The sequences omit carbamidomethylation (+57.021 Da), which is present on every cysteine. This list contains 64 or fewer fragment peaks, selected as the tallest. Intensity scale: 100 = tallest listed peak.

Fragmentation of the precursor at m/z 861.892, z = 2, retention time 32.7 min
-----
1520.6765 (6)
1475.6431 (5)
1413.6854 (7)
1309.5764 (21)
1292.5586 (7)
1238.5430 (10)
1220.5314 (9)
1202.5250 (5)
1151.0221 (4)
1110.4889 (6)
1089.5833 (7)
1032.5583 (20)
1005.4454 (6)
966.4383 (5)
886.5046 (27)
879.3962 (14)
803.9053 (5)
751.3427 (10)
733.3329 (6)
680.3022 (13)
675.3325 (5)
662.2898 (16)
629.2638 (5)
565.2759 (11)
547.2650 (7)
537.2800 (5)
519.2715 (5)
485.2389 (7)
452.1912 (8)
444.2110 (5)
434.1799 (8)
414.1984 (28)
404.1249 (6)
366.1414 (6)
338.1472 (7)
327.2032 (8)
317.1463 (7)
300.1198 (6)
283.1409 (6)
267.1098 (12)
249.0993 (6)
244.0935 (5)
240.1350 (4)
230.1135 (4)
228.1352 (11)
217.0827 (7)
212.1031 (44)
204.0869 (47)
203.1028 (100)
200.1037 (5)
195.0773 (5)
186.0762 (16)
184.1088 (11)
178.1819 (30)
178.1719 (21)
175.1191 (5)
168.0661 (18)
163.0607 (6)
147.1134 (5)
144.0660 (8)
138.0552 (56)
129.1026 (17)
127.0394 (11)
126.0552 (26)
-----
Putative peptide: EHANIDAQSGSQAPNPS [very strong]
Chemical formula: C69H107N23O29; Monoisotopic mass: 1721.7605 Da; Explained intensity: 50%; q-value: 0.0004; Stretches of unproven order: E1-H2, G10-S11, P16-S17
Interpreted peaks:
- y2, 203.1028
- y3, 317.1463
- y4, 414.1984
- y5, 485.2389
- b2, 267.1098
- b3, 338.1472
- b4, 452.1912
- b5, 565.2759
- b6, 680.3022
- b7, 751.3427
- b8, 879.3962
- b9, 966.4383
- b11, 1110.4889
- b12, 1238.5430
- b13, 1309.5764
- b15, 1520.6765
- y3-NH3, 300.1198
- b2-H2O, 249.0993
- b4-H2O, 434.1799
- b5-H2O, 547.2650
- b6-H2O, 662.2898
- b7-H2O, 733.3329
- b10-H2O, 1005.4454
- b12-H2O, 1220.5314
- b13-NH3, 1292.5586
- a5, 537.2800
- internal-PN-CO, 184.1088
- internal-AQ, 200.1037
- internal-PN, 212.1031
- internal-NI, 228.1352
- internal-APN, 283.1409

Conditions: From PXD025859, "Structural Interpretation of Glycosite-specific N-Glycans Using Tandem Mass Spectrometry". Proteolytic enzyme: trypsin. MS/MS on Orbitrap Fusion Lumos, fragmentation by HCD.